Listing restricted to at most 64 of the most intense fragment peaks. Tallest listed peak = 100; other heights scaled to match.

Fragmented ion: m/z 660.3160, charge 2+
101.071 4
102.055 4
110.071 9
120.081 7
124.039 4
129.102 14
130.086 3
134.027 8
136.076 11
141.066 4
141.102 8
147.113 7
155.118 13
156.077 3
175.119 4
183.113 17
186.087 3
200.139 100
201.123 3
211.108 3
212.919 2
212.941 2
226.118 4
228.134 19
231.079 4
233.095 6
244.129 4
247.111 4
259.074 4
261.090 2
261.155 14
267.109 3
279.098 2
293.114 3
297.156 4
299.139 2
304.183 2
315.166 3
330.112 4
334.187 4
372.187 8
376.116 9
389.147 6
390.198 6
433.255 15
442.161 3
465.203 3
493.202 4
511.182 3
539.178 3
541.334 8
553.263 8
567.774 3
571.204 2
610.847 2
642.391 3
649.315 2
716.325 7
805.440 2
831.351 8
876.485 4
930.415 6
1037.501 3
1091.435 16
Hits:
  ANPC[Carboxymethyl]AYTPPSLK, probability 0.90
Modifications: carboxymethylation on C4; Elemental formula: C58H90N14O19S; Backbone bonds with an ion: 7 of 11; Source protein: Protein phosphatase 1 regulatory subunit 1B (PPP1R1B, A5X4B2); Location: 69-80; Taxon: Callithrix jacchus; Precursor neutral mass: 1318.617 Da; Stretches of unproven order: A1-N2, P8-L11
Explained peaks: 129.102: y1-H2O, 136.076: immonium Y, 541.334: y5, 147.113: y1, 876.485: y8, 130.086: y1-NH3, 567.774: y10²⁺, 1037.501: y9, 186.087: b2, 642.391: y6, 805.440: y7

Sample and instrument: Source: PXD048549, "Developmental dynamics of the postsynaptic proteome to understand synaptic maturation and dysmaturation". Species listed for the study: Callithrix jacchus and Mus musculus. Experimental condition: health: normal; time: adult; extract: postsynaptic density fraction. Digested with trypsin. Instrument: Q Exactive HF-X (fragmentation by HCD).